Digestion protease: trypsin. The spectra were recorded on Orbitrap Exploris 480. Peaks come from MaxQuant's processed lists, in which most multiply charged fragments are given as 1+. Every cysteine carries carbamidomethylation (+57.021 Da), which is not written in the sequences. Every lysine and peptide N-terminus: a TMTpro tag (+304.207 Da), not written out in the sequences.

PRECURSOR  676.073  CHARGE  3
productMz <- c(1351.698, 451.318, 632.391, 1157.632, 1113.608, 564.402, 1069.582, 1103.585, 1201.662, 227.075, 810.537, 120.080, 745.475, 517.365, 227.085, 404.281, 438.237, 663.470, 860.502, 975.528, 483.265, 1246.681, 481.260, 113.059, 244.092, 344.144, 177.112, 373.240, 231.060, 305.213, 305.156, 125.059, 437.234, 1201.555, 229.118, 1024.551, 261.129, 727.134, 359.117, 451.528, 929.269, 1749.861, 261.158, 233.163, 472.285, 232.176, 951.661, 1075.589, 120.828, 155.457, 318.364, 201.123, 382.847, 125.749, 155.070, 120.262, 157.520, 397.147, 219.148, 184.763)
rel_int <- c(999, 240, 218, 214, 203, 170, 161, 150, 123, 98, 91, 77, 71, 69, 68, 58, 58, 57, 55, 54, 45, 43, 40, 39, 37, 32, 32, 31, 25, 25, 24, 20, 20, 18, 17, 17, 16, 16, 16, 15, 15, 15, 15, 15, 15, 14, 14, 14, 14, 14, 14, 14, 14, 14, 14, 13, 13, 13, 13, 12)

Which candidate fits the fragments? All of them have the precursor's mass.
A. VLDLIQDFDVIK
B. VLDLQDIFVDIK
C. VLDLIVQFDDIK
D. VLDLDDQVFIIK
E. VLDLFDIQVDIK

Result: D, VLDLDDQVFIIK.

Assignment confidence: very high
Fragment matches: 120.08 -> F immonium, 305.21 -> whole tag, 344.14 -> int. DLD, 359.12 -> int. DDQ, 404.28 -> b1, 451.32 -> y1, 517.37 -> b2, 564.40 -> y2, 632.39 -> b3, 745.48 -> b4, 860.50 -> b5, 975.53 -> b6, 1075.59 -> a7, 1103.59 -> b7